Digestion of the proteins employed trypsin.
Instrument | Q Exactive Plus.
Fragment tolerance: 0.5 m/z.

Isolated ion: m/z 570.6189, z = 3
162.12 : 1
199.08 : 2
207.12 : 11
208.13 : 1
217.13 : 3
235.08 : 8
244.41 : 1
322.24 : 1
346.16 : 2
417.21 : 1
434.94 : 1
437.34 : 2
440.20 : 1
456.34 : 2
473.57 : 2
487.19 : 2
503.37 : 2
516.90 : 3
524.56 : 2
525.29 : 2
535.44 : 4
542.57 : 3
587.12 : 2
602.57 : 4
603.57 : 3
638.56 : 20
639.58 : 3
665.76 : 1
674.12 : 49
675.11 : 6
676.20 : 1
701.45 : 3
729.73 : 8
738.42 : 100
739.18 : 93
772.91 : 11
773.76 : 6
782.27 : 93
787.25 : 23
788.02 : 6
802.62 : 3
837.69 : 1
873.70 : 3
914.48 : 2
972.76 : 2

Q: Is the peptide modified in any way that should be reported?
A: Negative.

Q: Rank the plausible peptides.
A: FSEACAEVATVETKPK
ID confidence: high

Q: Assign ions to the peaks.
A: {"207.12": "a2", "217.13": "b2-H2O", "235.08": "b2", "346.16": "b3-H2O", "437.34": "y8^2", "542.57": "y10-H2O^2", "602.57": "y5", "638.56": "y12^2", "674.12": "y13^2", "701.45": "y6", "729.73": "y14-H2O^2", "738.42": "b7 or y14^2", "782.27": "y15^2", "802.62": "y7", "873.70": "y8"}

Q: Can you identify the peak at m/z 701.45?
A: That peak, m/z 701.45, is y6: the last 6 residues (VETKPK), charge 1+.

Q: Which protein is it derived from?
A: Translation initiation factor IF-3 (infC, P55872), residues 141 to 156.